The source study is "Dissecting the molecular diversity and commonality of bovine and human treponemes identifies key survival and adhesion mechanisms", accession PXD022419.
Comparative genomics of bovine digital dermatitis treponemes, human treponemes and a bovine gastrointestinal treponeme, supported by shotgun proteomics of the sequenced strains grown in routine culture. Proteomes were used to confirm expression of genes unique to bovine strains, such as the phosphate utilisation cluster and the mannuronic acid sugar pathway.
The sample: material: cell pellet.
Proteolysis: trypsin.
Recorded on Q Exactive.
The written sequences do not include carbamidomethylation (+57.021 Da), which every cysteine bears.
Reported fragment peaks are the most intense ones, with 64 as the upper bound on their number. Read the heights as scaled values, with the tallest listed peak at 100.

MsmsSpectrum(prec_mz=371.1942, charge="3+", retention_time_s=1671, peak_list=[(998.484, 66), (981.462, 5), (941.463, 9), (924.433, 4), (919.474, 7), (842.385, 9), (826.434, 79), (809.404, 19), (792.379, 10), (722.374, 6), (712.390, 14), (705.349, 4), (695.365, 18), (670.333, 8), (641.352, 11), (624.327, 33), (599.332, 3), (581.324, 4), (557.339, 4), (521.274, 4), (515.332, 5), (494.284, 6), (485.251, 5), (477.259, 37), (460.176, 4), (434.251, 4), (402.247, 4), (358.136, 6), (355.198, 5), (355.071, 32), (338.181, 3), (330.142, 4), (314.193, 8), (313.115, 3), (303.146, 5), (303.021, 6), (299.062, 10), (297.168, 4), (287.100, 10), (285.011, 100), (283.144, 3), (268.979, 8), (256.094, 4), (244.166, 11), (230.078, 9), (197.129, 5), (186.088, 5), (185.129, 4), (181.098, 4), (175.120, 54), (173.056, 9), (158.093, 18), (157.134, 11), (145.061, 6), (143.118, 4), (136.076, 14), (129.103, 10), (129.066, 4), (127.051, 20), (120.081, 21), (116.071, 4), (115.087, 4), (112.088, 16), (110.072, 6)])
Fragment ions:
mz,ion
175.120,y1 +R
494.284,y3 +YR
641.352,y4 +F
712.390,y5 +A
826.434,y6 +N
941.463,y7 +D
998.484,y8 +G
158.093,y1-NH3
314.193,y2-NH3
477.259,y3-NH3
624.327,y4-NH3
695.365,y5-NH3
809.404,y6-NH3
924.433,y7-NH3
981.462,y8-NH3
143.118,a2
145.061,internal GD-CO
173.056,internal GD
186.088,internal NA
230.078,internal DN
287.100,internal GDN
358.136,internal GDNA
112.088,immonium R-NH3
120.081,immonium F
136.076,immonium Y
Ranking:
  IGDNAFYRR | confident
Modified residues: none; Elemental formula: C49H74N16O14; Theoretical neutral mass: 1110.5570 Da; Share of listed intensity explained: 58%; Bonds covered: 7 of 8; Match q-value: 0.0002; Observed mass: 1110.561 Da; Order taken from the database: Y7-R8